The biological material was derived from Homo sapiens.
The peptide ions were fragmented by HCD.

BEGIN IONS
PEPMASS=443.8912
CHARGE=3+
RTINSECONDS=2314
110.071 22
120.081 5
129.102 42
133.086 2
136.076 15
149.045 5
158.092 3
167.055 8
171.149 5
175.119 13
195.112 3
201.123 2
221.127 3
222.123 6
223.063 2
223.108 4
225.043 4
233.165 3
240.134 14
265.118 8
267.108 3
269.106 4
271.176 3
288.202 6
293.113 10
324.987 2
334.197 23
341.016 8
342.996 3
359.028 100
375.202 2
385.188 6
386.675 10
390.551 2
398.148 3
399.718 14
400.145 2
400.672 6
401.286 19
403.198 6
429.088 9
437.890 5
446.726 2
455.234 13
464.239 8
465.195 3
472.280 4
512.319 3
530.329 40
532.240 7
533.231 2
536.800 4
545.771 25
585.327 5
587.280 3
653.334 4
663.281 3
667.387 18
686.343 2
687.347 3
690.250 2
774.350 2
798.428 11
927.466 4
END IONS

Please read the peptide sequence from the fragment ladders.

Taking the precursor at m/z 443.8912 with its charge of 3+, we get a neutral mass of 1328.652 Da.

y-ion series, C-terminus onward, starting at 19.018 (water plus a proton):
y1 175.119: +156.101 = R
y2 288.202: +113.083 = L/I
y3 401.286: +113.084 = L/I
y4 530.329: +129.043 = E
y5 667.387: +137.058 = H
y6 798.428: +131.041 = M
y7 927.466: +129.038 = E
The whole peptide (MH+) lies 402.19 above the last y ion, matching a stretch that the mass alone does not identify

Starting from a proton (1.007), the b series reads from the N-terminus:
b ion 240.134: +239.127 = a stretch that the mass alone does not identify
b ion 403.198: +163.064 = Y
b ion 532.240: +129.042 = E
b ion 663.281: +131.041 = M

So far the sequence reads <gap 239.127>YEMHELLR, with masses in place of the unread parts. I and L are not distinguished.

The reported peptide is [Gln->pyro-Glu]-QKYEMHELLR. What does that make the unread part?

[Gln->pyro-Glu]-QK weighs 239.127, for the gap of 239.127.
The peptide's calculated mass is 1328.655 Da.

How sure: 0.99
Peak labels: 110.071 imm(H); 136.076 imm(Y); 158.092 y1-NH3; 175.119 y1; 222.123 b2-H2O; 223.108 b2-NH3; 240.134 b2; 265.118 int(YE-CO); 267.108 int(HE); 269.106 int(MH); 271.176 y2-NH3; 288.202 y2; 293.113 int(YE); 334.197 y5²⁺; 375.202 a3; 385.188 b3-H2O; 398.148 int(EMH); 399.718 y6²⁺; 400.672 b6²⁺; 401.286 y3; 403.198 b3; 437.890 precursor-H2O³⁺; 455.234 y7-H2O²⁺; 464.239 y7²⁺; 465.195 b7²⁺; 512.319 y4-H2O; 530.329 y4; 532.240 b4; 545.771 y8²⁺; 663.281 b5; 667.387 y5; 798.428 y6; 927.466 y7